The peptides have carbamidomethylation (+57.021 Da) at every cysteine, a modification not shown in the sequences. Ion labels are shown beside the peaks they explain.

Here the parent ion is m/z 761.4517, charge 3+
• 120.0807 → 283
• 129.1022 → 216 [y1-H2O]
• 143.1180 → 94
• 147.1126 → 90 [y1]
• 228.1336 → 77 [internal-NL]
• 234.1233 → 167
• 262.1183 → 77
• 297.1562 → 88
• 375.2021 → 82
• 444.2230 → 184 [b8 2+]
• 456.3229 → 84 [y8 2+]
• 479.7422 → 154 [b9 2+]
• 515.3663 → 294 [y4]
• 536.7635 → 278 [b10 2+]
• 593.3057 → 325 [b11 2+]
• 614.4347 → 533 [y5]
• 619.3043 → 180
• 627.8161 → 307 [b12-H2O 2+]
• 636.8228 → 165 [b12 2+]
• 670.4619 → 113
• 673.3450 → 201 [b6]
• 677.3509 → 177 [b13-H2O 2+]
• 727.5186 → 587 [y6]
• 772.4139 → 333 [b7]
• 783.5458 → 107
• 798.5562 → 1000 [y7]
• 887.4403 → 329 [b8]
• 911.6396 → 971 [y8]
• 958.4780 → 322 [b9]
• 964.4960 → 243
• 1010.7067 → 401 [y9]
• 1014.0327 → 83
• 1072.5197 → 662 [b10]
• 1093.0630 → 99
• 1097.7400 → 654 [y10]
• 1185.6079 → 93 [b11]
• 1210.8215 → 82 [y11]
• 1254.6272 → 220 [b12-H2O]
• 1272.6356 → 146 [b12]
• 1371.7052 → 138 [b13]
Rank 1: SVRGCIVDANLSVLALVIVRK
Est. probability: 0.99
Error: +1.3 ppm
Intensity explained: 85%
Protein's organism: Trichoplusia ni
Precursor neutral mass: 2281.333 Da
Order not fixed by the main ion series: S1-I6, I18-R20

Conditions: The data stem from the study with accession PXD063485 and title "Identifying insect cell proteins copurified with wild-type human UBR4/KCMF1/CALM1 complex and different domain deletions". The sample was sourced from Trichoplusia ni. Conditions of this sample: strain: High Five cells; material: purified recombinant human UBR4/KCMF1/CALM1 complex with copurified insect proteins; extract: HisTrap affinity and size-exclusion purification. The sample was digested using trypsin. Note that the data were acquired on Orbitrap Exploris 480 with HCD fragmentation.